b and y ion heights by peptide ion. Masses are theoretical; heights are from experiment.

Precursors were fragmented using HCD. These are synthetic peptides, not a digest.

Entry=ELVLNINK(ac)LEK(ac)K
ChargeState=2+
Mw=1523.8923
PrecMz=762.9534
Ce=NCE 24
#m/z	Rel. Int.	assignment
147.113	0.27	y1
243.134	0.72	b2
317.218	0.22	y2
342.202	0.59	b3
446.261	0.21	y3
455.286	0.12	b4
535.814	0.07	y8^2+
559.345	0.18	y4
569.329	0.17	b5
592.356	0.42	y9^2+
641.890	0.38	y10^2+
682.413	0.13	b6
729.451	0.16	y5
843.493	0.91	y6
956.578	0.39	y7
1070.620	1.00	y8
1183.704	0.76	y9

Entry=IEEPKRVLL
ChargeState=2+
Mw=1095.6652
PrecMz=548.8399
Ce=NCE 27
#m/z	Rel. Int.	assignment
132.102	0.03	y1
243.134	0.69	b2
245.186	0.04	y2
363.255	0.25	y6^2+
372.177	0.30	b3
426.751	0.04	b7^2+
427.777	0.33	y7^2+
483.293	0.44	b8^2+
492.298	0.65	y8^2+
500.355	0.07	y4
628.450	0.04	y5
725.503	1.00	y6
753.425	0.02	b6
852.494	0.09	b7
854.546	0.50	y7
965.578	0.04	b8
983.588	0.19	y8

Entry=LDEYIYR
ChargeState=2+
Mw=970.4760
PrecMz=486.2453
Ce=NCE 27
#m/z	Rel. Int.	assignment
175.119	0.10	y1
229.118	0.52	b2
338.182	0.27	y2
358.161	0.15	b3
451.266	0.35	y3
521.224	0.05	b4
614.330	0.53	y4
743.372	1.00	y5
858.399	1.00	y6

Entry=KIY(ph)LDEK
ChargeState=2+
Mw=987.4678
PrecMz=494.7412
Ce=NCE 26
#m/z	Rel. Int.	assignment
147.113	0.18	y1
242.186	0.04	b2
276.155	0.74	y2
391.182	0.04	y3
485.216	0.04	b3
504.266	0.03	y4
598.300	0.04	b4
713.327	1.00	b5
747.296	0.24	y5
842.370	0.16	b6
860.380	0.30	y6

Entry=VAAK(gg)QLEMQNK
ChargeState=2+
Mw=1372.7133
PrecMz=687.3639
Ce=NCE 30
#m/z	Rel. Int.	assignment
147.113	0.20	y1
171.113	0.50	b2
242.150	0.13	b3
261.156	0.45	y2
389.214	0.20	y3
484.288	0.28	b4
520.255	0.53	y4
566.793	0.51	y8^2+
602.311	0.64	y9^2+
612.346	0.13	b5
637.830	0.29	y10^2+
649.297	0.64	y5
725.430	0.15	b6
762.381	0.77	y6
854.473	0.13	b7
890.440	1.00	y7
985.514	0.12	b8
1113.572	0.08	b9
1132.578	0.27	y8
1203.615	0.32	y9
1274.652	0.08	y10

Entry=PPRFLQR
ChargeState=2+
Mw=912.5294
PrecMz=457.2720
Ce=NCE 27
#m/z	Rel. Int.	assignment
175.119	1.00	y1
195.113	0.05	b2
303.178	0.06	y2
351.214	0.08	b3
360.219	0.54	y5^2+
370.216	0.10	b6^2+
408.746	0.63	y6^2+
563.330	0.34	y4
611.366	0.09	b5
739.425	0.72	b6
816.484	0.04	y6

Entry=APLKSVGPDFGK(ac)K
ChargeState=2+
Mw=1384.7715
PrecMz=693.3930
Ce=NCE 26
#m/z	Rel. Int.	assignment
147.113	0.19	y1
169.097	0.24	b2
282.181	0.29	b3
317.218	0.06	y2
374.240	0.07	y3
410.276	0.30	b4
497.308	0.16	b5
521.308	0.59	y4
552.806	0.31	y10^2+
596.377	0.19	b6
609.348	0.26	y11^2+
620.340	0.06	b12^2+
653.398	0.07	b7
657.874	0.58	y12^2+
733.388	0.26	y6
790.409	0.78	y7
865.478	0.32	b9
889.478	0.32	y8
976.510	1.00	y9
1012.546	0.09	b10
1104.605	0.29	y10
1217.689	0.18	y11
1239.673	0.16	b12

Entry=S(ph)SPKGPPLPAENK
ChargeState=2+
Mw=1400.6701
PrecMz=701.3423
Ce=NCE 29
#m/z	Rel. Int.	assignment
147.113	0.13	y1
261.156	0.40	y2
390.198	0.11	y3
433.243	0.03	y8^2+
461.235	0.06	y4
525.801	0.11	y10^2+
537.207	0.04	b5
558.288	0.90	y5
574.327	0.86	y11^2+
617.843	0.26	y12^2+
768.425	0.09	y7
844.396	0.14	b8
865.478	0.67	y8
922.499	1.00	y9
1050.594	0.56	y10
1141.529	0.07	b11
1147.647	0.04	y11

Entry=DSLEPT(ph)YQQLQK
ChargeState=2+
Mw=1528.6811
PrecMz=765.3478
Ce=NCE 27
#m/z	Rel. Int.	assignment
147.113	0.10	y1
203.066	0.11	b2
275.171	0.06	y2
316.150	0.30	b3
388.255	0.06	y3
445.193	0.32	b4
516.314	0.09	y4
543.255	0.93	y8^2+
607.776	0.04	y9^2+
644.373	0.12	y5
664.318	0.02	y10^2+
707.834	0.01	y11^2+
807.436	0.09	y6
1085.503	1.00	y8
1214.545	0.04	y9